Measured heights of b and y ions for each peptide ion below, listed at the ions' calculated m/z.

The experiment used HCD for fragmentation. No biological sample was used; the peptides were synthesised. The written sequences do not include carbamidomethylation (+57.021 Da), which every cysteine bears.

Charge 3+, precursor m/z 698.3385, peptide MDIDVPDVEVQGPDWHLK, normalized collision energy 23
147.113 = 2 = y1
247.075 = 33 = b2
260.197 = 2 = y2
360.159 = 9 = b3
397.256 = 2 = y3
398.211 = 1 = y6^2
426.722 = 3 = y7^2
475.186 = 15 = b4
490.751 = 2 = y8^2
540.285 = 6 = y9^2
574.254 = 17 = b5
583.335 = 3 = y4
654.341 = 3 = y11^2
760.381 = 100 = y13^2
795.415 = 5 = y6
809.915 = 17 = y14^2
852.436 = 16 = y7
867.428 = 36 = y15^2
885.402 = 2 = b8
923.970 = 29 = y16^2
980.495 = 6 = y8
981.484 = 21 = y17^2
1014.445 = 5 = b9
1079.563 = 3 = y9
1208.606 = 3 = y10
1519.754 = 2 = y13

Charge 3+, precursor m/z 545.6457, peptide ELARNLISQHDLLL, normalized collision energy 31
132.102 = 46 = y1
243.134 = 3 = b2
245.186 = 8 = y2
349.203 = 3 = b6^2
581.820 = 5 = b10^2
584.315 = 5 = b5
610.356 = 3 = y5
639.333 = 100 = b11^2
695.875 = 61 = b12^2
697.399 = 17 = b6
738.414 = 6 = y6
752.418 = 14 = b13^2
810.483 = 6 = b7
825.446 = 8 = y7
897.515 = 2 = b8
938.531 = 1 = y8
1025.574 = 6 = b9

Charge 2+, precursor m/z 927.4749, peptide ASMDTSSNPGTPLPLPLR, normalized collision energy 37
159.076 = 7 = b2
175.119 = 18 = y1
290.117 = 2 = b3
385.256 = 28 = y3
405.144 = 5 = b4
498.340 = 2 = y4
506.192 = 2 = b5
595.393 = 32 = y5
708.477 = 2 = y6
805.529 = 52 = y7
906.577 = 8 = y8
963.599 = 10 = y9
1060.651 = 100 = y10
1174.694 = 13 = y11
1261.726 = 13 = y12
1348.758 = 11 = y13
1564.833 = 4 = y15

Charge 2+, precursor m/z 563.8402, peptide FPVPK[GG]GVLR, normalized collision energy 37
175.119 = 6 = y1
245.128 = 29 = b2
288.203 = 1 = y2
344.197 = 3 = b3
392.245 = 47 = y6^2
441.780 = 2 = y7^2
444.293 = 7 = y4
490.306 = 3 = y8^2
686.431 = 6 = y5
783.484 = 100 = y6
882.552 = 19 = y7
979.605 = 7 = y8

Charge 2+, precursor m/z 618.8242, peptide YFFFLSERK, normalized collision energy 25
147.113 = 4 = y1
303.214 = 10 = y2
311.139 = 62 = b2
390.224 = 3 = y6^2
432.257 = 5 = y3
458.207 = 28 = b3
463.758 = 71 = y7^2
519.289 = 37 = y4
537.293 = 29 = y8^2
605.276 = 8 = b4
632.373 = 46 = y5
718.360 = 4 = b5
779.441 = 59 = y6
926.509 = 100 = y7
1073.578 = 7 = y8
1090.536 = 4 = b8

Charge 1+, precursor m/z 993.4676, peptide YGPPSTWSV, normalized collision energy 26
318.145 = 3 = b3
415.198 = 2 = b4
502.230 = 4 = b5
603.277 = 10 = b6
676.330 = 6 = y6
773.383 = 100 = y7
789.357 = 24 = b7
830.404 = 6 = y8
876.389 = 8 = b8

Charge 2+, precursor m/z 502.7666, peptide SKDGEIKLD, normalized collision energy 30
134.045 = 7 = y1
216.134 = 66 = b2
247.129 = 39 = y2
331.161 = 26 = b3
375.224 = 40 = y3
436.248 = 38 = b8^2
459.251 = 32 = y8^2
488.308 = 19 = y4
517.225 = 16 = b5
630.309 = 37 = b6
674.372 = 34 = y6
758.404 = 38 = b7
789.399 = 100 = y7

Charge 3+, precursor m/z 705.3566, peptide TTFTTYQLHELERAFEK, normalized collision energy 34
147.113 = 85 = y1
203.103 = 44 = b2
494.261 = 12 = y4
579.799 = 21 = y9^2
636.341 = 24 = y10^2
650.362 = 17 = y5
700.370 = 24 = y11^2
779.405 = 19 = y6
781.902 = 50 = y12^2
832.426 = 70 = y13^2
882.949 = 100 = y14^2
892.489 = 36 = y7
956.472 = 98 = b8
1021.531 = 55 = y8
1158.590 = 65 = y9
1271.674 = 33 = y10

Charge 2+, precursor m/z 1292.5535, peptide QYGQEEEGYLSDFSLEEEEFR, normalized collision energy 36
175.119 = 44 = y1
292.129 = 16 = b2
322.187 = 55 = y2
349.151 = 65 = b3
451.230 = 30 = y3
580.273 = 43 = y4
709.315 = 50 = y5
838.358 = 27 = y6
951.442 = 20 = y7
1038.474 = 47 = y8
1185.542 = 100 = y9
1300.569 = 29 = y10
1387.601 = 74 = y11
1500.685 = 59 = y12
1663.749 = 17 = y13
1720.770 = 34 = y14
1849.813 = 6 = y15

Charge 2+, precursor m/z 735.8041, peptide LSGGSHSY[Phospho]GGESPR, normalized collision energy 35
175.119 = 14 = y1
201.123 = 6 = b2
272.172 = 34 = y2
359.204 = 39 = y3
402.198 = 1 = b5
488.246 = 6 = y4
535.209 = 57 = y9^2
539.257 = 18 = b6
545.268 = 8 = y5
578.725 = 16 = y10^2
602.289 = 34 = y6
607.235 = 20 = y11^2
626.289 = 7 = b7
635.746 = 54 = y12^2
679.262 = 71 = y13^2
845.319 = 35 = y7
869.319 = 3 = b8
932.351 = 100 = y8
983.362 = 1 = b10
1069.410 = 17 = y9
1112.404 = 7 = b11
1156.442 = 5 = y10
1199.437 = 3 = b12
1213.463 = 2 = y11
1270.485 = 7 = y12
1357.517 = 3 = y13

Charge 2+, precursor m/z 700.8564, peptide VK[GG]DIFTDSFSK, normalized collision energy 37
147.113 = 24 = y1
234.145 = 62 = y2
342.214 = 12 = b2
381.213 = 31 = y3
457.241 = 28 = b3
468.245 = 65 = y4
570.325 = 5 = b4
583.272 = 34 = y5
651.322 = 10 = y10^2
684.320 = 63 = y6
717.393 = 6 = b5
818.441 = 2 = b6
831.388 = 82 = y7
933.468 = 2 = b7
944.472 = 43 = y8
1020.500 = 2 = b8
1059.499 = 100 = y9
1301.637 = 7 = y10

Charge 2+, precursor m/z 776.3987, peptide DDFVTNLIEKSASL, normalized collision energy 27
132.102 = 15 = y1
219.134 = 100 = y2
231.061 = 15 = b2
290.171 = 5 = y3
377.203 = 3 = y4
378.130 = 92 = b3
477.198 = 37 = b4
505.298 = 31 = y5
538.303 = 2 = y10^2
578.246 = 16 = b5
587.838 = 2 = y11^2
588.301 = 11 = b10^2
631.817 = 6 = b11^2
634.341 = 41 = y6
661.372 = 4 = y12^2
692.289 = 7 = b6
710.851 = 16 = b13^2
747.425 = 55 = y7
805.373 = 38 = b7
860.509 = 19 = y8
918.457 = 12 = b8
974.552 = 25 = y9
1047.499 = 8 = b9
1075.599 = 58 = y10
1174.668 = 10 = y11
1262.626 = 8 = b11
1333.663 = 21 = b12

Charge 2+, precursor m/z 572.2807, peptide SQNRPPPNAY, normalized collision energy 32
182.081 = 50 = y1
216.098 = 29 = b2
253.118 = 23 = y2
292.151 = 15 = b5^2
330.141 = 3 = b3
340.677 = 26 = b6^2
389.204 = 21 = b7^2
446.225 = 33 = b8^2
464.214 = 9 = y4
481.744 = 29 = b9^2
486.242 = 100 = b4
561.267 = 34 = y5
583.295 = 12 = b5
658.320 = 48 = y6
680.347 = 6 = b6
777.400 = 3 = b7
814.421 = 8 = y7
891.443 = 59 = b8
928.464 = 37 = y8
962.480 = 21 = b9

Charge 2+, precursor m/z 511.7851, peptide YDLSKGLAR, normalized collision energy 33
175.119 = 16 = y1
246.156 = 5 = y2
272.682 = 8 = y5^2
279.098 = 52 = b2
316.198 = 15 = y6^2
359.240 = 4 = y3
372.740 = 45 = y7^2
392.182 = 8 = b3
416.262 = 66 = y4
430.253 = 43 = y8^2
479.214 = 3 = b4
544.357 = 42 = y5
631.389 = 100 = y6
664.330 = 2 = b6
744.473 = 46 = y7
777.414 = 2 = b7
848.451 = 2 = b8
859.500 = 29 = y8